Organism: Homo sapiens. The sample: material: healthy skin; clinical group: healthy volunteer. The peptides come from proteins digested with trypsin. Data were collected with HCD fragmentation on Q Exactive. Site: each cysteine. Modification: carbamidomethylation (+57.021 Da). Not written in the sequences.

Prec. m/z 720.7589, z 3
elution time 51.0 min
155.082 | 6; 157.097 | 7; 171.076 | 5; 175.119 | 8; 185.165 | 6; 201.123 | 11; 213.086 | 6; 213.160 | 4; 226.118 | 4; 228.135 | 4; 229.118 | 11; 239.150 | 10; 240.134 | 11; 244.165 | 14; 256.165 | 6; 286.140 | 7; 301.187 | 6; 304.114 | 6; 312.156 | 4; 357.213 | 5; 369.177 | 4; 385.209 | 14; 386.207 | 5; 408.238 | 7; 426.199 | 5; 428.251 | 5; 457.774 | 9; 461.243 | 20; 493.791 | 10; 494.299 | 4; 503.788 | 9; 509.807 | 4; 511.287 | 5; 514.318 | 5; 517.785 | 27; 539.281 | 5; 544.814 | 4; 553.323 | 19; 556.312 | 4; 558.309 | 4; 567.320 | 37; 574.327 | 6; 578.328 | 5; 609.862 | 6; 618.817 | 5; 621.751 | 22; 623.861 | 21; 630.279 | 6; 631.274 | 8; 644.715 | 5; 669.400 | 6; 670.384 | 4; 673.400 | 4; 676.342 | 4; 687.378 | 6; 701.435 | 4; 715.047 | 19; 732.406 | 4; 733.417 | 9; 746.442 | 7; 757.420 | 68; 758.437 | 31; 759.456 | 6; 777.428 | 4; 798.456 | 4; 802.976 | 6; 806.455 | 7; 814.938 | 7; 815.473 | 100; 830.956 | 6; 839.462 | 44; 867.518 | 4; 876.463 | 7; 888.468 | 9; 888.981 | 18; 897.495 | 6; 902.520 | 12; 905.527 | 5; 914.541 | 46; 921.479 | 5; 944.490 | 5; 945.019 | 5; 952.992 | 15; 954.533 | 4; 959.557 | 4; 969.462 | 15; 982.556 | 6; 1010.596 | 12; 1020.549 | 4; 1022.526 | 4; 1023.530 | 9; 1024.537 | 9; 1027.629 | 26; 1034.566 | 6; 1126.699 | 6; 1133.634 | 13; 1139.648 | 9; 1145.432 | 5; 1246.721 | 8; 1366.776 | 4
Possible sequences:
* LDKAQIHDLVLVGGSTRIPK 90%
Modified residues: none
Formula: C96H166N28O28
Precursor mass error: +5.7 ppm
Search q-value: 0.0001
Protein match: Heat shock 70 kDa protein 1A (HSPA1A, P0DMV8)
Organism: Homo sapiens
Neutral mass: 2159.255 Da
Ions assigned:
  157.097 int VG
  185.165 int LV-CO
  201.123 a2+
  213.160 int LV
  229.118 b2+
  244.165 y2+
  357.213 b3+
  408.238 y8++
  428.251 b4+
  457.774 y9++
  461.243 b8++
  514.318 y10++
  517.785 b9++
  539.281 b5-NH3+
  556.312 b5+
  558.309 b10-H2O++
  567.320 b10++
  623.861 b11++
  644.715 y18+++
  669.400 b6+
  673.400 b12++
  701.435 y6+
  746.442 y14++
  798.456 y8-NH3+
  802.976 y15++
  806.455 b7+
  815.473 y8+
  902.520 b17++
  914.541 y9+
  921.479 b8+
  1010.596 y10-NH3+
  1027.629 y10+
  1034.566 b9+
  1126.699 y11+
  1133.634 b10+
  1246.721 b11+